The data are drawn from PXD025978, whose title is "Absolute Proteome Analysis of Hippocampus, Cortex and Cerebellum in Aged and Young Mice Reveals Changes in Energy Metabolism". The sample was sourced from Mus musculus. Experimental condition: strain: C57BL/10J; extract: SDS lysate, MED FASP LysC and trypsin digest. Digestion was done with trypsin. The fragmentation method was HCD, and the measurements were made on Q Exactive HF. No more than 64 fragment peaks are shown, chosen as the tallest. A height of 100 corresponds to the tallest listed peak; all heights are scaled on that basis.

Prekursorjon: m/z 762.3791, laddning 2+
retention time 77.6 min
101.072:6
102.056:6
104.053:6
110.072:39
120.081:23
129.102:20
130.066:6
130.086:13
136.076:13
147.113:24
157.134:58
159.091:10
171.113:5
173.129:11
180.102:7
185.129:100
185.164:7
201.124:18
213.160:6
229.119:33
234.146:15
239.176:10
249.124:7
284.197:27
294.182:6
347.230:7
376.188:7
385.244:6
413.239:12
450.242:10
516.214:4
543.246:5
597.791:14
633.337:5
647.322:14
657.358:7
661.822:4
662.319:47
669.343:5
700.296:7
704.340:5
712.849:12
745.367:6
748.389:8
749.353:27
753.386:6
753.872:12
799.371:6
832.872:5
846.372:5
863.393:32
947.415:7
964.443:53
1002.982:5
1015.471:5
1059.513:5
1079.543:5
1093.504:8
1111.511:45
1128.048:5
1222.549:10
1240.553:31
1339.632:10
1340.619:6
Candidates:
1) ALVEFTNSPDCLSK | 99%
Modified residues: none
Chemical formula: C66H106N16O23S
Residues whose order the peaks leave open: A1-L2, P9-D10
Annotated peaks: b2 at 185.129; a2 at 157.134; y9 at 964.443; y6 at 662.319; y10 at 1111.511; internal VE at 229.119; y8 at 863.393; y11 at 1240.553; y7 at 749.353; b3 at 284.197; y1 at 147.113; F immonium at 120.081; y1-18 at 129.102; internal LS at 201.124; y2 at 234.146; y1-17 at 130.086; b4 at 413.239; internal LS-28 at 173.129; y4 at 450.242; y11-18 at 1222.549; y12 at 1339.632; y10-18 at 1093.504; internal VEF at 376.188; y3 at 347.230; internal FT at 249.124; y9-17 at 947.415; internal LV-28 at 185.164; a4 at 385.244; E immonium at 102.056; internal LV at 213.160; y8-17 at 846.372; internal PDCLS at 516.214